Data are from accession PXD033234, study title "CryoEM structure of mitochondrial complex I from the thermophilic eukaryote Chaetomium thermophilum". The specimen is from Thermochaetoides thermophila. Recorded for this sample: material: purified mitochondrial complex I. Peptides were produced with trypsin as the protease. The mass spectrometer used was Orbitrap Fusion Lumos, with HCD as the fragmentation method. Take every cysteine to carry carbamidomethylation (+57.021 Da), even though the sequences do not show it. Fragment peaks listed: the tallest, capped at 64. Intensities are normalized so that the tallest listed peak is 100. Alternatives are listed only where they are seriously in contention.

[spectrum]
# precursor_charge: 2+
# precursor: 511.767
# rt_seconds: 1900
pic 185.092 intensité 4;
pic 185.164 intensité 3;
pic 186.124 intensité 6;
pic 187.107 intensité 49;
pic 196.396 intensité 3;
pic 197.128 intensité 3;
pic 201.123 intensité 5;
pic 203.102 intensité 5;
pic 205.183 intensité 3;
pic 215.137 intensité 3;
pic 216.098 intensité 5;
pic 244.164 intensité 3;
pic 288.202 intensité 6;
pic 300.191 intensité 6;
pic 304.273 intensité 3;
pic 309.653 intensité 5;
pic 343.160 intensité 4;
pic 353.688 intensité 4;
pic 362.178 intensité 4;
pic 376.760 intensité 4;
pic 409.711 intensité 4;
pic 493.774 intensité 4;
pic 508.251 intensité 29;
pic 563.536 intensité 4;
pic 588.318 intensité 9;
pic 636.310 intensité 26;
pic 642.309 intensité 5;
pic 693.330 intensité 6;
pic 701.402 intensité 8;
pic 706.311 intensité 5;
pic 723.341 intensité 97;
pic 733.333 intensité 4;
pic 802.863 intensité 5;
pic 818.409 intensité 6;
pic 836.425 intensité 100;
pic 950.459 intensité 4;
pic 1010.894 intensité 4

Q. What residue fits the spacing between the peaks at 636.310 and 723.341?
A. The spacing of 87.031 matches serine (S), whose residue mass is 87.032.

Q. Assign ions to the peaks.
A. {"508.25": "y4", "636.31": "y5 +Q", "723.34": "y6 +S", "362.18": "y6^2+", "836.43": "y7 +L", "187.11": "b2 +SV", "300.19": "b3 +L", "309.65": "y5-H2O^2+", "706.31": "y6-NH3", "818.41": "y7-H2O", "409.71": "y7-H2O^2+", "201.12": "internal LS", "216.10": "internal SQ"}

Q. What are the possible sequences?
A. SVLSQGFER (almost certain, 99%)

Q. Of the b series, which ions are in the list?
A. b2 and b3.